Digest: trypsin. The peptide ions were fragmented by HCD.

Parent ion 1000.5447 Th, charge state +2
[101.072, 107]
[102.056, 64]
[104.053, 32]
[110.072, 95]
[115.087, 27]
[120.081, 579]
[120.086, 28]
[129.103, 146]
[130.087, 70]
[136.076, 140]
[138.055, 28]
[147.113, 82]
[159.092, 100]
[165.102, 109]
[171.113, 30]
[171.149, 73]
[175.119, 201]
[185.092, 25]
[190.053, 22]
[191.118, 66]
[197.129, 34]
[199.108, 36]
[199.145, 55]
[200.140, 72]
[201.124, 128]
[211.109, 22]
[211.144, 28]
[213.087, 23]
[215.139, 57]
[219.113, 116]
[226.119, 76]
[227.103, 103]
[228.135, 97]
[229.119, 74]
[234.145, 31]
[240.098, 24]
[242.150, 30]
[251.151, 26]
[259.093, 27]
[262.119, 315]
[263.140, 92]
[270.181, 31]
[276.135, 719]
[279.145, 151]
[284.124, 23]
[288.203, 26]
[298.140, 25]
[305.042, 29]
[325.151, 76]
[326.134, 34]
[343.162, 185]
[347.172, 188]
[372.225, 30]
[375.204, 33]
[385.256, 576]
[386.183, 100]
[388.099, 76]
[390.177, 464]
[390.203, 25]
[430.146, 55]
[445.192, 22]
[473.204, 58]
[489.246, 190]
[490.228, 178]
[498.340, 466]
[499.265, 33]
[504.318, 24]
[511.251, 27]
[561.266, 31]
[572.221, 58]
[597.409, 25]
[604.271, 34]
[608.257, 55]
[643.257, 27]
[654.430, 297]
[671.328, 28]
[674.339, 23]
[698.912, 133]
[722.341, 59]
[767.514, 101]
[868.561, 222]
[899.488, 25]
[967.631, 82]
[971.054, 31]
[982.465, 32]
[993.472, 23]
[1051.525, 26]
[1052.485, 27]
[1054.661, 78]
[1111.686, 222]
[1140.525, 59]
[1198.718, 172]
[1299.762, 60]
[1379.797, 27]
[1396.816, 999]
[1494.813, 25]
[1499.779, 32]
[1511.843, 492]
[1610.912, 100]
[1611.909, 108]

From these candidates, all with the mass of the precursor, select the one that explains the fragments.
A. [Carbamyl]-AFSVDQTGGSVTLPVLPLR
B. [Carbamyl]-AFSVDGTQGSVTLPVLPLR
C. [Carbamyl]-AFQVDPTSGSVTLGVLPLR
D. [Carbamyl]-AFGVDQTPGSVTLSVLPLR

Answer: C
The b and y ions that match come to 6 for A, 6 for B, 21 for C and 6 for D.

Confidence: 99%
Interpreted peaks:
| m/z | ion |
|---|---|
| 175.119 | y_1 |
| 288.203 | y_2 |
| 385.256 | y_3 |
| 498.340 | y_4 |
| 597.409 | y_5 |
| 654.430 | y_6 |
| 767.514 | y_7 |
| 868.561 | y_8 |
| 967.631 | y_9 |
| 1054.661 | y_10 |
| 1111.686 | y_11 |
| 1198.718 | y_12 |
| 1299.762 | y_13 |
| 1396.816 | y_14 |
| 698.912 | y_14++ |
| 1511.843 | y_15 |
| 1610.912 | y_16 |
| 262.119 | b_2 |
| 390.177 | b_3 |
| 489.246 | b_4 |
| 604.271 | b_5 |
| 1379.797 | y_14-NH3 |
| 1494.813 | y_15-NH3 |
| 171.113 | int LG |
| 185.092 | int DP-CO |
| 197.129 | int TL-H2O |
| 199.108 | int PT |
| 200.140 | int QV-CO |
| 201.124 | int VT |
| 211.144 | int LP |
| 213.087 | int DP |
| 215.139 | int TL |
| 228.135 | int QV |
| 270.181 | int LGV |
| 276.135 | int FQ |
| 343.162 | int QVD |
| 375.204 | int FQV |
| 490.228 | int FQVD |
| 101.072 | imm. Q |
| 120.081 | imm. F |
| 1611.909 | y_16 13C |